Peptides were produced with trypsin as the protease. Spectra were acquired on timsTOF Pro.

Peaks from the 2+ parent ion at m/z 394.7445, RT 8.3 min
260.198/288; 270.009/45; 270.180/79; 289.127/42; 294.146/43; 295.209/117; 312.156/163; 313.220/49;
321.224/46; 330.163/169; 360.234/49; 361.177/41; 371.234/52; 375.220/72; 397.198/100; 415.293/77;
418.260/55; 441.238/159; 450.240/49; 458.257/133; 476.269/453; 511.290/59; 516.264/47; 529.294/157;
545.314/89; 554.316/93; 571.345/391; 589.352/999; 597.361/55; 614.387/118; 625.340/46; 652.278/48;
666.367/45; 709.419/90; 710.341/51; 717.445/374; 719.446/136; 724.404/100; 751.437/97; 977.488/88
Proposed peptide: AKLTDIK
Posterior probability: 0.98
PTMs: none | Formula: C35H65N9O11 | Monoisotopic mass: 787.4804 Da | Bond coverage: 5 of 6 | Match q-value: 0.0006 | Precursor neutral mass: 787.474 Da
Interpreted peaks: y5 at 589.352 | y4 at 476.269 | y5-H2O at 571.345 | y6 at 717.445 | y2 at 260.198 | int(LTD) at 330.163 | b5 at 529.294 | y4-H2O at 458.257 | b3-H2O at 295.209 | y3 at 375.220 | b5-H2O at 511.290 | b3 at 313.220